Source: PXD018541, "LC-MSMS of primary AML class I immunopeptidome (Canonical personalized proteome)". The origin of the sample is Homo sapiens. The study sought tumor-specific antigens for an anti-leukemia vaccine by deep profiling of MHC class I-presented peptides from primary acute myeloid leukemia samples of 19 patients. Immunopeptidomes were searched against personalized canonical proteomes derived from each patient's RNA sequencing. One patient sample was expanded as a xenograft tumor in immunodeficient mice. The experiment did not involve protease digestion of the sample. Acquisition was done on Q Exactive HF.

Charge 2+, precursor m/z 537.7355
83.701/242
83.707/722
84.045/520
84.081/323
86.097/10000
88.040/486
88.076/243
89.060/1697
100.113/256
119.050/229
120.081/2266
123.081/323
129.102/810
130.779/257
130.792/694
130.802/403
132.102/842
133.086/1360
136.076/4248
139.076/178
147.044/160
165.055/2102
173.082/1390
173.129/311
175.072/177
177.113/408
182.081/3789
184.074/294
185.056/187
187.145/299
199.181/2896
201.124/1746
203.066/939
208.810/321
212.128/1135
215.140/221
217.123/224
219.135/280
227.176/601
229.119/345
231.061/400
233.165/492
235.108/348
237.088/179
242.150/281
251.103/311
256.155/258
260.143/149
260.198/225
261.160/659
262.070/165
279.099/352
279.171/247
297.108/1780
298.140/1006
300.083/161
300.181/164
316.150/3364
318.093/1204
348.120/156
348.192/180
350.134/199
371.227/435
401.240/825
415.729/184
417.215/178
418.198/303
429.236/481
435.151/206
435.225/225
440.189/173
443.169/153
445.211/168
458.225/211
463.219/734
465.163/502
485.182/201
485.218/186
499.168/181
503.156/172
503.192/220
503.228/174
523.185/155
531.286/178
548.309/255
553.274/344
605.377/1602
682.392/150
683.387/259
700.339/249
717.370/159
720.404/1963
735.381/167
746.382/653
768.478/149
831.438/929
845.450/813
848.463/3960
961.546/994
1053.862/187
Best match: LSDLFSDDY - 99%
Modified residues: none
Chemical formula: C48H67N9O19
Explained intensity: 45%
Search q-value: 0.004
Source protein: CCAAT/enhancer-binding protein beta (CEBPB, P17676)
Protein positions: 118-126
Taxon: Homo sapiens
Order taken from the database: L1-S2, S6-D7
Annotation: 86.10 imm L/I, 136.08 imm Y, 182.08 y1, 316.15 b3, 120.08 imm F, 297.11 y2, 201.12 b2, 318.09 internal SDD, 298.14 b3-H2O, 401.24 a4, 463.22 internal SDLF, 465.16 internal FSDD, 88.04 imm D, 429.24 b4, 279.10 y2-H2O, 173.13 a2, 350.13 internal FSD, 499.17 y4, 348.19 internal LFS, 300.08 internal SDD-H2O